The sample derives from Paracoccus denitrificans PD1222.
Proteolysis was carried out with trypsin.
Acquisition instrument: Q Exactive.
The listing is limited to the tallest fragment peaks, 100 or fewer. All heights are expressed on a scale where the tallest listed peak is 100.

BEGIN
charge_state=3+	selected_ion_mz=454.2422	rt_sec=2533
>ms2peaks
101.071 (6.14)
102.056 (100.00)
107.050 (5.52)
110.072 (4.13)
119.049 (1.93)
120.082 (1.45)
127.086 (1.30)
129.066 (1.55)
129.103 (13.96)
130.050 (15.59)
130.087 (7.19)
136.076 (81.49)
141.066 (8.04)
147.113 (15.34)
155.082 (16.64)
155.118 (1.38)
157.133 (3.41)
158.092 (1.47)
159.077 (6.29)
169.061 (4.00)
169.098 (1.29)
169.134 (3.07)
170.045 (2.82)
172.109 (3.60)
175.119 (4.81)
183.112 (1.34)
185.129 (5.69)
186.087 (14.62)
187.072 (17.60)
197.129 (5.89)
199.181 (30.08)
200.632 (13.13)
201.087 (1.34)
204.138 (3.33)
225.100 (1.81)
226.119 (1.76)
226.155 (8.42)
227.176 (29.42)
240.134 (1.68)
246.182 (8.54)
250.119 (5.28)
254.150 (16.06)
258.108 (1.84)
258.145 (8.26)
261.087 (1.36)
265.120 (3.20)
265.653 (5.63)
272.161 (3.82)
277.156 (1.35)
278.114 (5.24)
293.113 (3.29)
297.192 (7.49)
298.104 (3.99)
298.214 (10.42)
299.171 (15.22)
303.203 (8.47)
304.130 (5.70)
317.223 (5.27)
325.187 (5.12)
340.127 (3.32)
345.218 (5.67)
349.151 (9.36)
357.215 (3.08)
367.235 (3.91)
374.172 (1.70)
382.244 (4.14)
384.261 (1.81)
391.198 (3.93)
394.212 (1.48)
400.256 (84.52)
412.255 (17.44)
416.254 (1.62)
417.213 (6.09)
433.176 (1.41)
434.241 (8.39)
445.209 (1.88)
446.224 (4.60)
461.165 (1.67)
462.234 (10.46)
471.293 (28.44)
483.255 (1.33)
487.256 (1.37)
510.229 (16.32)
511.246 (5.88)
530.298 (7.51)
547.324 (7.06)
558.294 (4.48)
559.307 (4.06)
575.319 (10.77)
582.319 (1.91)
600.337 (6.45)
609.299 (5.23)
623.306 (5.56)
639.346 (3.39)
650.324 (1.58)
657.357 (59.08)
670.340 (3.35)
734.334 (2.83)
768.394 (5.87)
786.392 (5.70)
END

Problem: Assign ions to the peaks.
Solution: 147.113 = y1 +K, 246.182 = y2 +V, 303.203 = y3 +G, 400.256 = y4 +P, 200.632 = y4++, 471.293 = y5 +A, 600.337 = y6 +E, 657.357 = y7 +G, 227.176 = b2 +IL, 298.214 = b3 +A, 412.255 = b4 +N, 575.319 = b5 +Y, 129.103 = y1-H2O, 130.087 = y1-NH3, 382.244 = y4-H2O, 582.319 = y6-H2O, 639.346 = y7-H2O, 768.394 = y8-H2O, 558.294 = b5-NH3, 199.181 = a2, 384.261 = a4, 547.324 = a5, 127.086 = int. PG-CO, 155.082 = int. PG, 157.133 = int. LA-CO, 158.092 = int. AN-CO, 159.077 = int. EG-CO, 169.061 = int. EG-H2O, 169.098 = int. AP, 185.129 = int. LA, 186.087 = int. AN, 187.072 = int. EG, 201.087 = int. EA, 226.119 = int. APG, 250.119 = int. NY-CO, 254.150 = int. PGV, 258.108 = int. GEA, 265.120 = int. YE-CO, 278.114 = int. NY, 293.113 = int. YE, 299.171 = int. LAN, 325.187 = int. APGV, 349.151 = int. ANY, 462.234 = int. LANY, 102.056 = immonium E, 136.076 = immonium Y

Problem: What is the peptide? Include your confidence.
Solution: {"ILANYEGEAPGVK": "firm, 99%"}

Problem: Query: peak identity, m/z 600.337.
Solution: m/z 600.337 is identified as y6, representing the last 6 residues (EAPGVK), charge 1+.

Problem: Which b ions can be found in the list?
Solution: b2, b3, b4 and b5.